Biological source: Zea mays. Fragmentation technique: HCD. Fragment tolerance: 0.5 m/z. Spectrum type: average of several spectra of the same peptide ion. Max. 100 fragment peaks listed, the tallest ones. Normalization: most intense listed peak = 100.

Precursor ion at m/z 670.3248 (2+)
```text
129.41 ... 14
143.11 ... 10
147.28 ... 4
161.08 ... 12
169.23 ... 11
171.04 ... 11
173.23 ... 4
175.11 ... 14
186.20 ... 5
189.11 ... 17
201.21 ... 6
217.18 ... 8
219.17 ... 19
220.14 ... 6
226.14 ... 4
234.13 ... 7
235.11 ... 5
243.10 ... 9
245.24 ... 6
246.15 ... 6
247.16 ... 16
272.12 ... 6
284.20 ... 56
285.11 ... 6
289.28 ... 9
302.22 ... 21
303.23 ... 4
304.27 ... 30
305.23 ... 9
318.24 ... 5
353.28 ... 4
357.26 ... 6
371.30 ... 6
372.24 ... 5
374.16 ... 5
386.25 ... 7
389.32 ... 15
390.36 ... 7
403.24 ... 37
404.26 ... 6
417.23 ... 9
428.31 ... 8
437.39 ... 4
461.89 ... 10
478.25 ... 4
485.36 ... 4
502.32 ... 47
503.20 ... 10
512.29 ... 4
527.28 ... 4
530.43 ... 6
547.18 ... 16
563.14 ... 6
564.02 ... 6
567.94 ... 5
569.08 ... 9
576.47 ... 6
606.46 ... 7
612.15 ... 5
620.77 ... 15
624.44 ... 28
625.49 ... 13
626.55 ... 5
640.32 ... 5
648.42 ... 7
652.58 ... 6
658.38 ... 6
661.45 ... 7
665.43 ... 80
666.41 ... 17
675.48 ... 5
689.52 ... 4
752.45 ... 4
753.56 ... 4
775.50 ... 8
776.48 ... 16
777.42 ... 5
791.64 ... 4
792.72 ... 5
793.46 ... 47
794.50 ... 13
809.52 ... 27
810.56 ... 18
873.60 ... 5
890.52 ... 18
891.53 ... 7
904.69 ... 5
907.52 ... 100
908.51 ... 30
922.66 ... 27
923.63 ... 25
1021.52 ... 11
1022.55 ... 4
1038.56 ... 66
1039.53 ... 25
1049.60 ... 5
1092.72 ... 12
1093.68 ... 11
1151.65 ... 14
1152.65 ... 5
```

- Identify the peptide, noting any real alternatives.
  TSLMNQYVNNR
Certainty: 0.99

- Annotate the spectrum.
  907.52 → y7
665.43 → y5
1038.56 → y8
284.20 → b3-H2O
793.46 → y6
502.32 → y4
403.24 → y3
908.51 → y7 isotope
1039.53 → y8 isotope
302.22 → b3
189.11 → b2
666.41 → y5 isotope
547.18 → b5
1151.65 → y9
175.11 → y1
794.50 → y6 isotope
161.08 → a2
171.04 → b2-H2O
1021.52 → y8-NH3
503.20 → y4 isotope
289.28 → y2
386.25 → y3-NH3
661.45 → precursor-H2O(2+)
648.42 → y5-NH3
404.26 → y3 isotope
658.38 → b6-NH3
272.12 → y2-NH3
1152.65 → y9 isotope
675.48 → b6
485.36 → y4-NH3
1022.55 → y8-NH3 isotope

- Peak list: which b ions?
  b2, b3, b5 and b6.

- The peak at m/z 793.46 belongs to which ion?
  Assignment for m/z 793.46: y6, i.e. the last 6 residues (QYVNNR), charge 1+.